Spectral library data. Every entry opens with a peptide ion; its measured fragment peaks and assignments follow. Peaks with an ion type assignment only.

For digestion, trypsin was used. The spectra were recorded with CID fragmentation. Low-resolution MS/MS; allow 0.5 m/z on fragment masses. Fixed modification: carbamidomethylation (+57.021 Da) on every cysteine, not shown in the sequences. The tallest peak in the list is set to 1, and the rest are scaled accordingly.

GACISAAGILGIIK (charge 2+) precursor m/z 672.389
260.1 <0.15> (y2)
373.2 <0.20> (y3)
374.0 <0.33> (a4)
430.1 <0.91> (y4)
431.2 <0.29> (y4 M+1)
543.2 <0.39> (y5)
560.1 <0.28> (b6)
613.1 <0.21> (b7-H2O)
631.1 <0.42> (b7)
656.3 <0.32> (y6)
660.1 <0.41> (a8)
713.2 <1.00> (y7)
714.2 <0.38> (y7 M+1)
784.2 <0.61> (y8 or b9-NH3)
801.1 <0.23> (b9)
855.3 <0.19> (y9)
942.3 <0.41> (y10)
1084.4 <0.35> (b12)
1085.2 <0.23> (b12 M+1)
Reliability: 0.95

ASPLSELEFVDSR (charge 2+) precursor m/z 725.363
262.0 <0.15> (y2)
377.0 <0.10> (y3)
476.1 <0.13> (y4)
477.0 <0.05> (y4 M+1)
623.0 <0.14> (y5)
646.3 <1.00> (y11 2+)
698.2 <0.12> (b7)
716.3 <0.17> (precursor-H2O 2+)
752.1 <0.11> (y6)
753.0 <0.06> (y6 M+1)
809.1 <0.04> (b8-H2O)
827.1 <0.12> (b8)
865.1 <0.07> (y7)
1081.2 <0.06> (y9)
1188.2 <0.10> (b11)
1189.3 <0.06> (b11 M+1)
Reliability: 0.99

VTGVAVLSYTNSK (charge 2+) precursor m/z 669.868
449.0 <0.26> (y4)
527.1 <0.27> (b6)
612.0 <0.63> (y5)
622.3 <0.25> (b7-H2O)
640.2 <0.64> (b7)
641.2 <0.30> (b7 M+1)
660.8 <1.00> (precursor-H2O 2+)
699.1 <0.52> (y6)
700.0 <0.27> (y6 M+1)
812.2 <0.34> (y7)
982.2 <0.28> (y9)
Reliability: 0.99